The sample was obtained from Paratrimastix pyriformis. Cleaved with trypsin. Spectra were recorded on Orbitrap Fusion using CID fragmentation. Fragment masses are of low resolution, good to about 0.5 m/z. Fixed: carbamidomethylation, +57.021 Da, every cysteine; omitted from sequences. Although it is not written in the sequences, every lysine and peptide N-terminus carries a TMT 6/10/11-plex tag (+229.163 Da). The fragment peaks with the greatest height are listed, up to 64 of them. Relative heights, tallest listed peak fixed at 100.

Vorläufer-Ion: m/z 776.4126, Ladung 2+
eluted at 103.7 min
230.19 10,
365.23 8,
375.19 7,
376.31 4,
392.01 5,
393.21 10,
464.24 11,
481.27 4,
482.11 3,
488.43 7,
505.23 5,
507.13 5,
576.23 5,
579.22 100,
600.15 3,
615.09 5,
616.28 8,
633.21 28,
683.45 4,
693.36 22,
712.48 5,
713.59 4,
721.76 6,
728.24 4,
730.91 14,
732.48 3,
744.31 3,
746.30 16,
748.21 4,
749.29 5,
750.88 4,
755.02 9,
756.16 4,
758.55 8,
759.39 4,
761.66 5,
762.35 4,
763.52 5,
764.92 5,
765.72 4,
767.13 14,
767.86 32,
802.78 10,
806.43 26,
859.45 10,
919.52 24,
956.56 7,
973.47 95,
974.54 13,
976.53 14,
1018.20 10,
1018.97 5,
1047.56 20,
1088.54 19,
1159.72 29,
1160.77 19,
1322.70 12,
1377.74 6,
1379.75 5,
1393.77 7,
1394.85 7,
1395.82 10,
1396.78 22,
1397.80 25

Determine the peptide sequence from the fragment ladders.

The precursor ion at m/z 776.4126 carries charge 2+, so its neutral mass is 1550.811 Da.

For the y series, read from the C-terminus and start from water plus a proton (19.018):
y ion 392.01: +372.99 = a gap of unknown composition
y ion 505.23: +113.22 = L/I
y ion 576.23: +71.00 = A
y ion 633.21: +56.98 = G
y ion 746.30: +113.09 = L/I
y ion 859.45: +113.15 = L/I
y ion 973.47: +114.02 = N
y ion 1088.54: +115.07 = D
y ion 1159.72: +71.18 = A
Between the last y ion and the whole peptide (MH+): 392.10 = Y with the terminal +229.16

The b series goes from the N-terminus, and its starting value is a proton (1.007):
b1 393.21: +392.20 = Y with the terminal +229.16
b2 464.24: +71.03 = A
b3 579.22: +114.98 = D
b4 693.36: +114.14 = N
b5 806.43: +113.07 = L/I
b6 919.52: +113.09 = L/I
b7 976.53: +57.01 = G
b8 1047.56: +71.03 = A
b ion 1377.74: +330.18 = a gap of unknown composition
MH+ minus water minus the last b ion: 156.07 = R

Joining the ladders at b 1377.74 and y 392.01: 216.92 = perhaps C(+57.02) + G (order unknown)

So far the sequence reads YADNLLGAL[gap 216.92]R, with masses in place of the unread parts. L = Leu or Ile.

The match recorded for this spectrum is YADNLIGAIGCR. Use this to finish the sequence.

The gap of 216.92 is GC[Carbamidomethyl], calculated 217.052.
The peptide's calculated mass is 1550.808 Da.

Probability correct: 0.99
Ions assigned: 365.23: a1; 375.19: y3-NH3; 392.01: y3; 393.21: b1; 464.24: b2; 505.23: y4; 576.23: y5; 579.22: b3; 616.28: y6-NH3; 633.21: y6; 693.36: b4; 746.30: y7; 767.86: prec-H2O++; 806.43: b5; 859.45: y8; 919.52: b6; 956.56: y9-NH3; 973.47: y9; 974.54: y9 M+1; 976.53: b7; 1047.56: b8; 1088.54: y10; 1159.72: y11; 1160.77: y11 M+1; 1377.74: b11